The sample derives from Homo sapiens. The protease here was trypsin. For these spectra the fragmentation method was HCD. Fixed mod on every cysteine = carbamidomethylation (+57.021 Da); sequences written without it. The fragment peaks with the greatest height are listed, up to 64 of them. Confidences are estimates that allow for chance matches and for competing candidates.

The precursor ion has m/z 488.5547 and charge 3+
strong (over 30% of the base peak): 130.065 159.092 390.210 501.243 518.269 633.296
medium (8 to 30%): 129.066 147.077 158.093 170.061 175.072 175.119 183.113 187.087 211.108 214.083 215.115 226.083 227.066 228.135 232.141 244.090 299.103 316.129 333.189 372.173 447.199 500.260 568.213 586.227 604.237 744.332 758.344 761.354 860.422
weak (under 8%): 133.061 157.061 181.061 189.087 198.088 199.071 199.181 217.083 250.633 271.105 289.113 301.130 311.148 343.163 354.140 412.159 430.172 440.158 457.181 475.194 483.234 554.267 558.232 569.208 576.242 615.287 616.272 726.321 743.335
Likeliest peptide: SSGGWEVQDQGTGR (secure)
Calculated mass: 1462.6437 Da
Precursor mass error: -1.0 ppm
Cleavages seen: 11 of 13
From protein: Kinesin-like protein KIF6 (KIF6, Q6ZMV9)
Position in protein: 727-740
Protein's organism: Homo sapiens
Observed mass: 1462.642 Da
Stretches of unproven order: none
Annotation: 390.210 y4, 633.296 y6, 518.269 y5, 501.243 y5-NH3, 159.092 immonium W, 761.354 y7, 232.141 y2, 147.077 a2, 744.332 y7-NH3, 604.237 b6, 372.173 y7-H2O(2+), 586.227 b6-H2O, 500.260 y5-H2O, 175.072 b2, 860.422 y8, 333.189 y3, 175.119 y1, 316.129 int WE, 158.093 y1-NH3, 228.135 int VQ, 214.083 b3-H2O, 215.115 y2-NH3, 447.199 a5, 430.172 int GGWE, 250.633 y5-H2O(2+), 157.061 b2-H2O, 616.272 y6-NH3, 289.113 b4, 271.105 b4-H2O, 475.194 b5, 615.287 y6-H2O, 301.130 int GGW, 343.163 int VQD, 457.181 b5-H2O, 576.242 a6